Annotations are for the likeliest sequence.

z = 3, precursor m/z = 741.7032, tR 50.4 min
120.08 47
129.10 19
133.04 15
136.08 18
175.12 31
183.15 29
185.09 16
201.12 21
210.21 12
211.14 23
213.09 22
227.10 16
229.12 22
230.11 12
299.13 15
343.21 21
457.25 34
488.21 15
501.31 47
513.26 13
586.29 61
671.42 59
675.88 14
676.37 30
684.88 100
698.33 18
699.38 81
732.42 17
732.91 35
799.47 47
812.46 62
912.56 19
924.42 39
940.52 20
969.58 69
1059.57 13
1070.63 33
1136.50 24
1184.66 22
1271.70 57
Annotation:
175.12	y1
343.21	y3
457.25	y4
586.29	y5
699.38	y6
812.46	y7
940.52	y8
229.12	b2
698.33	b6
924.42	b8
1136.50	b10
201.12	a2
488.21	int. PDFQ
120.08	imm(F)
Proposed peptide: VEDKPEPEPDFQLLENPAR
Chance of being right: 0.99
Formula: C98H151N25O34
Precursor mass error: +1.0 ppm
Share of listed intensity explained: 39%
Bond coverage: 11 of 18
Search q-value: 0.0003
Order not fixed by the main ion series: V1-E2, D3-E6, P7-E8, P9-D10, P17-A18
Probably mixed in: LPSNTGLQGIGGIVR, charge 2, m/z 741.43; its peaks: b2 211.14, y5 501.31, b5 513.26, y7 671.42, y8 799.47, y9 912.56, y10 969.58, y11 1070.63, y12 1184.66, y13 1271.70

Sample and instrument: The sample derives from Actinia fragacea. Sample details: extract: SDT buffer protein extract, trypsin digest. For digestion, trypsin was used. The peptides were measured on Q Exactive HF.